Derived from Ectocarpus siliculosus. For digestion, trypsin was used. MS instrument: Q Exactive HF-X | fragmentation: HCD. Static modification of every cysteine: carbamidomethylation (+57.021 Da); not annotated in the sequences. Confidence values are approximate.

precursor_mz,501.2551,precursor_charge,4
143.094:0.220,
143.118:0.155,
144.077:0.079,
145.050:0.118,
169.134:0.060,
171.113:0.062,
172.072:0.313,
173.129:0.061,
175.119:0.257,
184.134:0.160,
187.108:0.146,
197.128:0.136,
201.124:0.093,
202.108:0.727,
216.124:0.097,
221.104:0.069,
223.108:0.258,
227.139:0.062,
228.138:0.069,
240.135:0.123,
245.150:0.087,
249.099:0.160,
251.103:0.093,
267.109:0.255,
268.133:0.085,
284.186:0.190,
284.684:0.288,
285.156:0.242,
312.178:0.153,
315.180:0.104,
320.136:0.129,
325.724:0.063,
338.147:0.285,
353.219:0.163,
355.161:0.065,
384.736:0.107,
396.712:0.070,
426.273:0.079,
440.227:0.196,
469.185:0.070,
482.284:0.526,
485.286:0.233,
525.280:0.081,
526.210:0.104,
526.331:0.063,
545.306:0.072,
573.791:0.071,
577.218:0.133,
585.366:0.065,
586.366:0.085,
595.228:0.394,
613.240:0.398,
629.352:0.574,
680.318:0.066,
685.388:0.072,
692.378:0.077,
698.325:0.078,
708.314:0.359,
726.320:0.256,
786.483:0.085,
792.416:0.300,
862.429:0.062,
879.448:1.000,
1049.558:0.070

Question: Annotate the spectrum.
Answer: 175.12 (y1), 312.18 (y2), 482.28 (y4), 629.35 (y5), 315.18 (y5^2+), 792.42 (y6), 396.71 (y6^2+), 879.45 (y7), 440.23 (y7^2+), 1049.56 (y9), 525.28 (y9^2+), 267.11 (b2), 338.15 (b3), 469.19 (b4), 526.21 (b5), 613.24 (b6), 726.32 (b7), 862.43 (y7-17), 573.79 (y10-17^2+), 249.10 (b2-18), 320.14 (b3-18), 595.23 (b6-18), 708.31 (b7-18), 698.33 (a7), 143.12 (int GI-28), 144.08 (int NG-28), 171.11 (int GI), 172.07 (int NG), 173.13 (int SI-28), 201.12 (int SI), 223.11 (int SY-28), 251.10 (int SY), 285.16 (int LNG)

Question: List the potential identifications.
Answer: EHAMGSILNGISYFGLHR (99%)

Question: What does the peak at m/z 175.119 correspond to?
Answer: Identity of m/z 175.119: y1 - the last residue (R), charge 1+.